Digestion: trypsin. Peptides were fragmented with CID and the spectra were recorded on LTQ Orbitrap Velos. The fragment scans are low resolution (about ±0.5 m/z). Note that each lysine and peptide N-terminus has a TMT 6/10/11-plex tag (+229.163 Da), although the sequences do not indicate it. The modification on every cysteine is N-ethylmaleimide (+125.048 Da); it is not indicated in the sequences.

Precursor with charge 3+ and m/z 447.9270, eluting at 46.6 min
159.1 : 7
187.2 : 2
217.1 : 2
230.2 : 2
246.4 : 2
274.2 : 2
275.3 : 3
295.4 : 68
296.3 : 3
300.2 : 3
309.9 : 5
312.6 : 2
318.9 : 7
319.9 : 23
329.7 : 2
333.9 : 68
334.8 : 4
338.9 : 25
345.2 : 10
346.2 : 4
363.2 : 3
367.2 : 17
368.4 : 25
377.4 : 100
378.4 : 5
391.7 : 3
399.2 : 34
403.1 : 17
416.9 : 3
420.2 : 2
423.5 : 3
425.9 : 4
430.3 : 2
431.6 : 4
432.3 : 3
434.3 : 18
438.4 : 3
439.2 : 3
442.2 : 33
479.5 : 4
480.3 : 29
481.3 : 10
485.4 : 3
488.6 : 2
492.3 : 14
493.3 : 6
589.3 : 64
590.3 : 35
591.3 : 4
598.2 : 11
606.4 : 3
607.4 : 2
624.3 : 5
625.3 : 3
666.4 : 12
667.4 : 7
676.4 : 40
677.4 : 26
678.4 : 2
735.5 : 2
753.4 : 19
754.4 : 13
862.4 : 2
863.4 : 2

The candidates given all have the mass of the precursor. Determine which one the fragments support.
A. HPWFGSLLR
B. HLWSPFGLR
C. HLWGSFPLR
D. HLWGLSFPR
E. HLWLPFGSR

B (HLWSPFGLR). Ion types: b and y; matched: 3 for A, 17 for B, 11 for C, 10 for D and 11 for E.

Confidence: near certain
Annotation: imm(W) 159.1, y5^2+ 295.4, b3^2+ 333.9, y6^2+ 338.9, y3 345.2, b1 367.2, b4-18^2+ 368.4, b4^2+ 377.4, parent-18^3+ 442.2, b2 480.3, b2 isotope 481.3, y4 492.3, y5 589.3, b3 666.4, y6 676.4, b4-18 735.5, b4 753.4, y7 862.4